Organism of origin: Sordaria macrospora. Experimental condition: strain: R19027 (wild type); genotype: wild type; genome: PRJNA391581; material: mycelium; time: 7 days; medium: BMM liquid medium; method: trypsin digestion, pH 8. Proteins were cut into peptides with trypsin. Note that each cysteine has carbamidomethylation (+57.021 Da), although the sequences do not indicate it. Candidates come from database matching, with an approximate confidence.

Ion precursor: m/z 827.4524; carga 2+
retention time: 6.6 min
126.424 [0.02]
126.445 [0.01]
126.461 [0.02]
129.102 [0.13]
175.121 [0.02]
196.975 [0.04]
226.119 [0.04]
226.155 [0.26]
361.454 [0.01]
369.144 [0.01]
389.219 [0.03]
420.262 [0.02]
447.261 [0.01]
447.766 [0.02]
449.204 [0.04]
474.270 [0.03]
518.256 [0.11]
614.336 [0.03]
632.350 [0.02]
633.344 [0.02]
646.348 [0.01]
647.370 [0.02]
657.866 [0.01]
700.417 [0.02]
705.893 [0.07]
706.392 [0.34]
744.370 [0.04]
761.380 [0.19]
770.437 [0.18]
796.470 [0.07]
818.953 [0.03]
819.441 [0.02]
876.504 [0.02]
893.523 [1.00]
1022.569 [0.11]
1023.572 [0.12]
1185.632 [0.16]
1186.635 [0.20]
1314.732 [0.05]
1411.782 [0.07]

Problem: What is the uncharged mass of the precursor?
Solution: Subtract 1.00728 from the m/z and multiply the result by 2: 1652.890 Da.

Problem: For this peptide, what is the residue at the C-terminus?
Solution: It is arginine (R).

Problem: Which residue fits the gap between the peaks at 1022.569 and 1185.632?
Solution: Subtraction gives 163.063, which matches the residue mass of tyrosine (Y) (163.063).

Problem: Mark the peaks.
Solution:
| m/z | ion |
|---|---|
| 175.121 | y1 |
| 226.119 | b2-H2O |
| 226.155 | internal KP |
| 389.219 | internal PKY |
| 420.262 | internal PPPK |
| 447.261 | y8++ |
| 474.270 | y4 |
| 518.256 | b9-NH3++ |
| 614.336 | b5-H2O |
| 632.350 | b5 |
| 705.893 | y12++ |
| 761.380 | b6 |
| 796.470 | y7 |
| 876.504 | y8-NH3 |
| 893.523 | y8 |
| 1022.569 | y9 |
| 1023.572 | y9 isotope |
| 1185.632 | y10 |
| 1186.635 | y10 isotope |

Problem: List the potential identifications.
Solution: DKPKYEPPPKPTTR
Reliability: secure